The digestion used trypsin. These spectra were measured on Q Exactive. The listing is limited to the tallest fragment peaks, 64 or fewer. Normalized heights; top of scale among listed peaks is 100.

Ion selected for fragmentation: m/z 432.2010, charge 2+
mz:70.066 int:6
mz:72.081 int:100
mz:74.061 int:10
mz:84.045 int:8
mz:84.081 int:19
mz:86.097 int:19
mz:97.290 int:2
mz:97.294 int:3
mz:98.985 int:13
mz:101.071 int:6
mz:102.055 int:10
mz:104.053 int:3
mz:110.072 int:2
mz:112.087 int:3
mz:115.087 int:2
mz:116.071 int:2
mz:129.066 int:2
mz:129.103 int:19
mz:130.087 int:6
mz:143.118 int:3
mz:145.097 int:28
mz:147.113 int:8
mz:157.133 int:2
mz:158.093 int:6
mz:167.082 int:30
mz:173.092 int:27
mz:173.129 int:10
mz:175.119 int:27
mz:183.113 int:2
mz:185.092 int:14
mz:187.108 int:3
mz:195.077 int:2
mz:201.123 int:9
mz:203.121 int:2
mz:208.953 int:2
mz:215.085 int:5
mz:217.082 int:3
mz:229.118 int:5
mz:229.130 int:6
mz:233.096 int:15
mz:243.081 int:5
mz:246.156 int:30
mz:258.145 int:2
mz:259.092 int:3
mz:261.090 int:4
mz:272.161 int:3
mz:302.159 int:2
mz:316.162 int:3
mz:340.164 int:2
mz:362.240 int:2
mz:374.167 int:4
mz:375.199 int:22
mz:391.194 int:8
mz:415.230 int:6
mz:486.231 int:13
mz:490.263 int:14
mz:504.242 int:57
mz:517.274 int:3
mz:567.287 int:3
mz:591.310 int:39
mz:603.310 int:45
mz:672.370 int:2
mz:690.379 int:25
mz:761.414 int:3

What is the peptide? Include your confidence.
EMVEEAR (prob. 99%)

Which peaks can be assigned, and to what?
y1 (175.12), y2 (246.16), y3 (375.20), y4 (504.24), y5 (603.31), y5^2 (302.16), b2 (261.09), y1-NH3 (158.09), y2-NH3 (229.13), y4-H2O (486.23), b2-H2O (243.08), a1 (102.06), a2 (233.10), internal VE-CO (201.12), internal VE (229.12), internal EE (259.09), V immonium (72.08), E-H2O immonium (84.05), M immonium (104.05), R-NH3 immonium (112.09)

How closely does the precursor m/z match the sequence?
With a calculated m/z of 432.2000, the error comes to +2.3 ppm.

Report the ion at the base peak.
The ion at m/z 72.081 is V immonium, corresponding to the immonium ion of valine.

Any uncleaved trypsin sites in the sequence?
Zero missed sites.

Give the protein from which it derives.
Histidinol-phosphatase (FUT82_11690, A0A0B7GW58, Treponema phagedenis), residues 62 to 68 (not unique: other genes encoding it, 1).